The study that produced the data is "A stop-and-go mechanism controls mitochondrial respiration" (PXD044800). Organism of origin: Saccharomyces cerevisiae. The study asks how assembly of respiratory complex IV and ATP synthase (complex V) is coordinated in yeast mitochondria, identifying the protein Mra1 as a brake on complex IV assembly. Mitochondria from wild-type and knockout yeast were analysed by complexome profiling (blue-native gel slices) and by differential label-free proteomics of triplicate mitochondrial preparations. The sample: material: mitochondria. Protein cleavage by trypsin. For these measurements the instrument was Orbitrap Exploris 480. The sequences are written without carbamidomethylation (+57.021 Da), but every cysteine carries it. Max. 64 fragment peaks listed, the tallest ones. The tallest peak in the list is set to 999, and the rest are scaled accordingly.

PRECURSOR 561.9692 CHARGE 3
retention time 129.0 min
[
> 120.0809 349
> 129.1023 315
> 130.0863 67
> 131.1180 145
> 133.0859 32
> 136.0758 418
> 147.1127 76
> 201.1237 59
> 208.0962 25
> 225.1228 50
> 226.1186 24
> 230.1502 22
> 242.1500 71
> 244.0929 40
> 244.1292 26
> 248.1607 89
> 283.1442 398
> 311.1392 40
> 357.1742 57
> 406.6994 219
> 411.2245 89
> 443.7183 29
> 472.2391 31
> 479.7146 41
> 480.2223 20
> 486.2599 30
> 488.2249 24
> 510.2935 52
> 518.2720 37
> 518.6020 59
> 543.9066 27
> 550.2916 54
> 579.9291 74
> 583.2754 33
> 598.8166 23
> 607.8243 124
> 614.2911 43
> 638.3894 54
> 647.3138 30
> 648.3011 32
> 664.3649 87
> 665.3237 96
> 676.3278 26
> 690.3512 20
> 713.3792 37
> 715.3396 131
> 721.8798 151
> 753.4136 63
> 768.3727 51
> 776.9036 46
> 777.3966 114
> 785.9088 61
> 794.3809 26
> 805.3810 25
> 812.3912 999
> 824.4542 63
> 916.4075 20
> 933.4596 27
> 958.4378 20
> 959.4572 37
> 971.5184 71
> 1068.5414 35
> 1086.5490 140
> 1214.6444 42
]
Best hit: LLEDLEKSQHLETK isolated at M+1
ID confidence: 15%
Alternative assignments: LLEDLEKSQ[Deamidated]HLETK (15%); none of these (70%)
What each peak is, assuming the first:
* 147.11 = y1
* 248.16 = y2
* 550.29 = y9++
* 713.38 = b6
* 129.10 = y1-H2O
* 130.09 = y1-NH3
* 230.15 = y2-H2O
* 776.90 = y13-NH3++
* 824.45 = b7-NH3